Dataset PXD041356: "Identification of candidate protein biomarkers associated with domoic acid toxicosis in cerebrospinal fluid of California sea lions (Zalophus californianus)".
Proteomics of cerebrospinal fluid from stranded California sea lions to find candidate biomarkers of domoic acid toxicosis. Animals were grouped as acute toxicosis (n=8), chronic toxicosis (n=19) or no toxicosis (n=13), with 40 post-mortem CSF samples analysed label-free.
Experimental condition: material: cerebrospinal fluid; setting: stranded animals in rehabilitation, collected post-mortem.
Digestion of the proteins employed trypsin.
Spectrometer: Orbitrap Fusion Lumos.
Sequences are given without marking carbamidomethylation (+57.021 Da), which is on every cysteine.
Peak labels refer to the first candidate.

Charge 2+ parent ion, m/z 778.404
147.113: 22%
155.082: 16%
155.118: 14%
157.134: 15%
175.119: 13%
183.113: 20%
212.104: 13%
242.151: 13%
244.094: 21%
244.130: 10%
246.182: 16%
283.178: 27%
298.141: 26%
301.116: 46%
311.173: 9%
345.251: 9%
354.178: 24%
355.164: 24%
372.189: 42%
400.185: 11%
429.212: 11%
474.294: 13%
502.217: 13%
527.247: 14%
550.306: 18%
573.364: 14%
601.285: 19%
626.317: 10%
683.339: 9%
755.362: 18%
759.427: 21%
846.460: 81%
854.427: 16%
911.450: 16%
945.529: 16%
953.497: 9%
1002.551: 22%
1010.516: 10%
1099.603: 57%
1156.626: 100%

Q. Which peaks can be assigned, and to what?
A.
ion	m/z
y1	147.113
y2	246.182
y3	345.251
y4	474.294
y5	573.364
y7	759.427
y8	846.460
y9	945.529
y10	1002.551
y11	1099.603
y11^2	550.306
y12	1156.626
b3	244.094
b4	301.116
b5	400.185
a5	372.189
int(GP)	155.082
int(GPG)	212.104
int(GVS)	244.130
int(GVGP)	311.173
int(PGVSGE)	527.247

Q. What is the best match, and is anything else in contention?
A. GADGVGPGVSGEVEVVK
ID confidence: confident

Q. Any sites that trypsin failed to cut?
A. Zero missed sites.

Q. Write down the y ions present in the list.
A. y1, y2, y3, y4, y5, y7, y8, y9, y10, y11 and y12.

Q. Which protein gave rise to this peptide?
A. Mitogen-activated protein kinase (MAPK3, A0A6J2EJ46), residues 16 to 32.